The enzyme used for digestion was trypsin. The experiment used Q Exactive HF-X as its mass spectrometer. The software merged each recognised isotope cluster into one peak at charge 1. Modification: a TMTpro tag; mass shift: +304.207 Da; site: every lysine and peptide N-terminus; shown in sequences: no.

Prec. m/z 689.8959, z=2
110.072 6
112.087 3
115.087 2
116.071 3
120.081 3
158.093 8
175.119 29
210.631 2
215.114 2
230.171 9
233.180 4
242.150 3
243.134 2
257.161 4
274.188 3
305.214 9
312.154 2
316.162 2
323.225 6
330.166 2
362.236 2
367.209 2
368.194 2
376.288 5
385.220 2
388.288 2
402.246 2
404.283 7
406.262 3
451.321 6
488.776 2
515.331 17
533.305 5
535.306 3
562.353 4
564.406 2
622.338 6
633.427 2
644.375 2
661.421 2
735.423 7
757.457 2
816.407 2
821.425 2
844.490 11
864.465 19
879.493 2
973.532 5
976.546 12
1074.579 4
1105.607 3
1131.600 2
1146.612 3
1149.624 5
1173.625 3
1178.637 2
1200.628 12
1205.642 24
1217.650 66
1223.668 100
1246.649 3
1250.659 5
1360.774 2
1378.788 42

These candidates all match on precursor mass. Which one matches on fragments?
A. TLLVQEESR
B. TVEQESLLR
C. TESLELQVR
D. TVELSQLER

C, namely TESLELQVR. Ion types: b and y; matched: 3 for A, 3 for B, 14 for C and 3 for D.

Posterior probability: 99%
Annotated peaks:
m/z 175.119: y1
m/z 274.188: y2
m/z 402.246: y3
m/z 515.331: y4
m/z 644.375: y5
m/z 757.457: y6
m/z 844.490: y7
m/z 973.532: y8
m/z 406.262: b1
m/z 535.306: b2
m/z 622.338: b3
m/z 735.423: b4
m/z 864.465: b5
m/z 1105.607: b7
m/z 158.093: y1-NH3
m/z 257.161: y2-NH3
m/z 385.220: y3-NH3
m/z 1378.788: precursor
m/z 312.154: internal ESL-H2O
m/z 330.166: internal ESL
m/z 112.087: immonium R-NH3
m/z 305.214: intact tag